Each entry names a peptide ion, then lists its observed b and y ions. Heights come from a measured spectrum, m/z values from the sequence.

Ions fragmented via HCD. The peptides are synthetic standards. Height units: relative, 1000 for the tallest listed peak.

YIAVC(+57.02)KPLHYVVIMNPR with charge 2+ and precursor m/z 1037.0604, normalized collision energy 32
175.119   30 y1
272.172   70 y2
277.155   250 b2
348.192   450 b3
386.215   30 y3
447.260   70 b4
517.255   60 y4
564.803   30 y9^2
607.291   30 b5
630.339   70 y5
669.871   60 y11^2
729.408   80 y6
733.919   100 y12^2
735.386   30 b6
813.934   100 y13^2
828.476   110 y7
832.439   30 b7
863.468   100 y14^2
898.987   130 y15^2
945.523   10 b8
955.529   10 y16^2
991.539   220 y8
1082.582   50 b9
1128.598   150 y9
1241.682   60 y10
1245.645   20 b10
1338.735   1000 y11
1344.713   20 b11
1443.782   20 b12
1466.830   120 y12
1556.866   20 b13
1626.861   190 y13
1725.929   20 y14
1796.966   30 y15
1801.949   20 b15

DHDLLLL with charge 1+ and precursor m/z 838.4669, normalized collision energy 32
245.186   20 y2
253.093   410 b2
368.120   920 b3
481.204   1000 b4
594.288   620 b5
707.372   190 b6

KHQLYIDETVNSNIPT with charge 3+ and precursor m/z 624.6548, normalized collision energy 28
120.066   20 y1
217.118   1000 y2
266.161   20 b2
330.202   10 y3
394.220   10 b3
449.743   20 b7^2
507.304   30 b4
514.264   10 b8^2
564.788   50 b9^2
614.322   30 b10^2
670.367   30 b5
671.344   80 b11^2
714.859   70 b12^2
771.881   170 b13^2
783.451   40 b6
828.423   150 b14^2
898.478   20 b7
1027.521   20 b8
1128.568   20 b9
1227.637   40 b10

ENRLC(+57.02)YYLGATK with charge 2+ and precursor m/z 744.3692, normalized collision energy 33
147.113   629 y1
248.160   1000 y2
319.198   259 y3
376.219   778 y4
400.194   111 b3
418.690   37 b6^2
489.303   259 y5
500.221   148 b7^2
513.278   37 b4
585.274   74 b9^2
652.366   148 y6
671.316   148 b11^2
673.309   185 b5
679.848   333 y11^2
815.430   111 y7
836.372   444 b6
975.460   111 y8
999.435   778 b7
1088.544   74 y9
1112.519   593 b8
1169.541   519 b9
1240.578   629 b10
1341.626   185 b11

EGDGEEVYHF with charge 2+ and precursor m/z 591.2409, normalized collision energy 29
166.086   80 y1
187.071   500 b2
302.098   190 b3
303.145   1000 y2
359.120   40 b4
466.208   710 y3
565.277   520 y4
694.320   840 y5
823.362   230 y6
880.384   350 y7
995.411   150 y8
1052.432   160 y9

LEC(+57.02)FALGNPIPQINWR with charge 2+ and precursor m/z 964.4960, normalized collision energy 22
175.119   40 y1
361.198   40 y2
403.165   40 b3
475.241   160 y3
550.233   20 b4
588.325   50 y4
621.270   120 b5
716.384   20 y5
734.354   160 b6
791.376   70 b7
813.437   1000 y6
843.433   60 y14^2
905.419   200 b8
926.521   20 y7
1002.471   40 b9
1023.573   510 y8
1115.555   270 b10
1137.616   100 y9
1194.638   240 y10
1307.722   90 y11
1340.667   20 b12
1378.759   40 y12
1453.751   40 b13
1525.827   10 y13

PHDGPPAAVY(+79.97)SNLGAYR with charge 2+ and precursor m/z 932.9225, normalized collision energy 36
175.119   190 y1
235.119   1000 b2
338.182   70 y2
350.146   230 b3
407.167   110 b4
409.219   40 y3
466.241   160 y4
504.220   70 b5
579.325   80 y5
672.310   50 b7
681.316   80 y12^2
693.368   60 y6
729.842   270 y13^2
743.347   50 b8
780.400   100 y7
842.416   30 b9
884.396   210 y16^2
1023.430   210 y8
1122.498   180 y9
1193.535   320 y10
1264.572   180 y11
1361.625   390 y12
1458.678   160 y13
1515.699   330 y14
1630.726   120 y15

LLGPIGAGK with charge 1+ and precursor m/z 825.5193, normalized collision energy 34
147.113   30 y1
204.134   100 y2
227.175   30 b2
275.171   140 y3
284.197   100 b3
332.193   780 y4
381.250   90 b4
445.277   50 y5
494.334   50 b5
542.330   420 y6
551.355   50 b6
599.351   1000 y7
622.392   90 b7
679.414   50 b8
712.435   170 y8